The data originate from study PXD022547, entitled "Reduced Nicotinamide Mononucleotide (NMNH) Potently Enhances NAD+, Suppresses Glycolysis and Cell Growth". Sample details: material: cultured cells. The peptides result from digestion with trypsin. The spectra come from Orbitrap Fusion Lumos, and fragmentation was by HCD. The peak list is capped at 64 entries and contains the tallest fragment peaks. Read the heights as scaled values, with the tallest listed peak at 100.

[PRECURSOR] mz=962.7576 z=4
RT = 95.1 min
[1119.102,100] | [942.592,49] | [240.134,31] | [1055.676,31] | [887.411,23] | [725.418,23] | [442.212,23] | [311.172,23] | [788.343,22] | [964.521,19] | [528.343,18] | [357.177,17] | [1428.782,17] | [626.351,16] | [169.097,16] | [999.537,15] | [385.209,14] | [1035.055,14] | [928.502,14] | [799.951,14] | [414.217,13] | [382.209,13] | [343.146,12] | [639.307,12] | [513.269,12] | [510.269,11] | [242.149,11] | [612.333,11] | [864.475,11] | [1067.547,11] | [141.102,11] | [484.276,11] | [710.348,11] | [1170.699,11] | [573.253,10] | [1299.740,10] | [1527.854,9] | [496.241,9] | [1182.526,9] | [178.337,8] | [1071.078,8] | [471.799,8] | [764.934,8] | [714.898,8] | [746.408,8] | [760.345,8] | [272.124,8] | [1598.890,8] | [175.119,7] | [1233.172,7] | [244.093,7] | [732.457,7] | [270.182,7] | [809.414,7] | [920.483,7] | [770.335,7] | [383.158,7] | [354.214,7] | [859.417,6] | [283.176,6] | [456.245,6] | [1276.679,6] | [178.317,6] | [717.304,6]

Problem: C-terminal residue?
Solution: It is arginine (R).

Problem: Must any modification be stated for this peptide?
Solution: Yes, it bears a TMT 6/10/11-plex tag on K34.

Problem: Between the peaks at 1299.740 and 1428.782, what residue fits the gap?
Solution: Spacing 129.042 -> glutamate (E), residue mass 129.043.

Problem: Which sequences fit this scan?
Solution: IQDVGLVPMGGVMSGAVPAAAAQEAVEEDIPIAK(tmt)ER
Reliability: firm

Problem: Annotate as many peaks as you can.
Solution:
* 141.102 = int PA-CO
* 169.097 = int PA
* 175.119 = y_1
* 240.134 = int PAA
* 242.149 = b_2
* 244.093 = int QD
* 270.182 = int VGL
* 272.124 = int DVG
* 311.172 = int PAAA
* 357.177 = b_3
* 382.209 = int PAAAA
* 385.209 = int DVGL
* 442.212 = int PMGGV
* 456.245 = b_4
* 471.799 = y_6^2
* 496.241 = b_5-NH3
* 510.269 = int PAAAAQ
* 513.269 = b_5
* 528.343 = y_7^2
* 573.253 = int PMGGVM
* 626.351 = b_6
* 714.898 = y_10^2
* 725.418 = b_7
* 732.457 = y_4
* 746.408 = y_19^3
* 799.951 = y_12^2
* 864.475 = y_13^2
* 928.502 = y_14^2
* 942.592 = y_6
* 999.537 = y_16^2
* 1035.055 = y_17^2
* 1055.676 = y_7
* 1067.547 = b_11
* 1119.102 = y_19^2
* 1170.699 = y_8
* 1299.740 = y_9
* 1428.782 = y_10
* 1527.854 = y_11
* 1598.890 = y_12

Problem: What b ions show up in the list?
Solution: b2, b3, b4, b5, b6, b7 and b11.

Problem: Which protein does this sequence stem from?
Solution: Large ribosomal subunit protein bL12m (MRPL12, P52815), residues 92 to 127.